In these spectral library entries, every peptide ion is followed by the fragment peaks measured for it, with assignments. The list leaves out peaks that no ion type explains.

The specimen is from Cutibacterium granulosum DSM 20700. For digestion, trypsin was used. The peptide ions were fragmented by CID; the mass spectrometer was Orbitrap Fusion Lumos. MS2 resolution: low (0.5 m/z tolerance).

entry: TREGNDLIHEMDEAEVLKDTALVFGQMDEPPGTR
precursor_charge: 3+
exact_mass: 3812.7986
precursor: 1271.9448
m/z (Th)	Int.	ion
527.2	1000	y5+
638.3	165	y6-H2O+
656.4	559	y6+
673.3	642	b6+
771.4	274	y7+
871.3	158	b15++
899.6	381	b8+
900.6	233	b8+ M+1
920.7	332	b16++
1030.5	274	y9+
1036.4	282	b9+
1037.4	214	b9+ M+1
1087.6	731	y10+
1088.5	385	y10+ M+1
1098.9	272	b19++
1165.8	245	b10+
1234.6	735	y11+
1290.7	268	b23++
1333.8	351	y12+
1334.7	305	y12+ M+1
1411.8	268	b12+
1412.7	261	b12+ M+1
1446.8	257	y13+
1447.8	398	b26-H2O++
1540.7	226	b13+
1580.2	944	b28++
1618.9	186	y15+
1734.0	353	y16+
1734.9	169	y16+ M+1
ID confidence: near certain